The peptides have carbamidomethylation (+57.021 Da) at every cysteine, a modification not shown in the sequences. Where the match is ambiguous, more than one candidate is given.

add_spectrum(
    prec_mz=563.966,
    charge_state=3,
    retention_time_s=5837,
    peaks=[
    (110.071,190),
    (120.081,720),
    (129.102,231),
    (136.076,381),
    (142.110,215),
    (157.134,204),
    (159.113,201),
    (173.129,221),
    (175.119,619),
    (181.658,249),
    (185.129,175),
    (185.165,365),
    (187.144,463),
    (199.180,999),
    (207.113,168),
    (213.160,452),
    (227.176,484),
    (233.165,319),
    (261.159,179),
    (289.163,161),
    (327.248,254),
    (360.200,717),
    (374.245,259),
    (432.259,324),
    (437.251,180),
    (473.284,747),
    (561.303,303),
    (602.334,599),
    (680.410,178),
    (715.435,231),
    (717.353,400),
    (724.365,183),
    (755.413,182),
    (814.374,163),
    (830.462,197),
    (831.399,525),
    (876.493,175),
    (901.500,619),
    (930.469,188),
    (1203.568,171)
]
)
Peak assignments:
y1 +R 175.119
y2 +N 289.163
y3 +A 360.200
y4 +I 473.284
y5 +E 602.334
y6 +D 717.353
y7 +N 831.399
y8 +V 930.469
y11 +GSE 1203.568
b2 +II 227.176
b3 +F 374.245
y7-NH3 814.374
a2 199.180
internal-IA-CO 157.134
internal-IA 185.129
internal-IF-CO 233.165
internal-IF 261.159
F immonium 120.081
Interpretation: IIFLGSEVNDEIANR 99%
Mods: none | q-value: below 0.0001 | Precursor neutral mass: 1688.876 Da

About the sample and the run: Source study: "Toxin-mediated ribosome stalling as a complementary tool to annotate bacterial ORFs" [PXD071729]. The material is from Mycobacterium tuberculosis H37Rv. Protease used: trypsin. The experiment used Orbitrap Eclipse as its mass spectrometer.